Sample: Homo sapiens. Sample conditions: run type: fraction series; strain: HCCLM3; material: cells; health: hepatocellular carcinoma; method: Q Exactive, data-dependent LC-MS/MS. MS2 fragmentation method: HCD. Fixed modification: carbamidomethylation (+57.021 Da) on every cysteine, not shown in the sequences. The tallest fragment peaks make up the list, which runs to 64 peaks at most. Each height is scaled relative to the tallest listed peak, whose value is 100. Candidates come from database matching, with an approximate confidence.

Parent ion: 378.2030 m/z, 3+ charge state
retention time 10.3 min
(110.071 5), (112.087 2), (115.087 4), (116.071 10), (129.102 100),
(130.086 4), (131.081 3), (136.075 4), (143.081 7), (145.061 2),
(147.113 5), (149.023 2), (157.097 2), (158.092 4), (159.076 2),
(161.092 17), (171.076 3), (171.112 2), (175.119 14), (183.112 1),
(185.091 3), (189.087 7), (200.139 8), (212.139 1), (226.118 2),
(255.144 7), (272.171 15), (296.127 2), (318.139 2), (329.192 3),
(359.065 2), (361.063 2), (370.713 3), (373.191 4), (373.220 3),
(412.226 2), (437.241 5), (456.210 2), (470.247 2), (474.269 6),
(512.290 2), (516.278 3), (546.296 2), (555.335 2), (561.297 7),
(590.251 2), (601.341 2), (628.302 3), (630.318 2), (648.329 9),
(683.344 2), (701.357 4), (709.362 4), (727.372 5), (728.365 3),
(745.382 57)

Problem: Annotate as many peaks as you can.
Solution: 175.12 y1; 272.17 y2; 373.22 y3; 474.27 y4; 561.30 y5; 648.33 y6; 745.38 y7; 373.19 y7++; 437.24 y8++; 516.28 y10++; 189.09 b2; 158.09 y1-NH3; 255.14 y2-NH3; 630.32 y6-H2O; 727.37 y7-H2O; 728.37 y7-NH3; 171.08 b2-H2O; 161.09 a2; 131.08 internal SA-CO; 157.10 internal PS-CO; 159.08 internal SA; 185.09 internal PS; 200.14 internal AK; 112.09 immonium R-NH3

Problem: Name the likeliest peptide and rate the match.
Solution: TSAKPSSTTPR
Confidence in the match: 99%

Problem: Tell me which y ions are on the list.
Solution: y1, y2, y3, y4, y5, y6, y7, y8 and y10.

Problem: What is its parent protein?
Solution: Microtubule-associated protein 4 (MAP4, P27816), residues 909 to 919.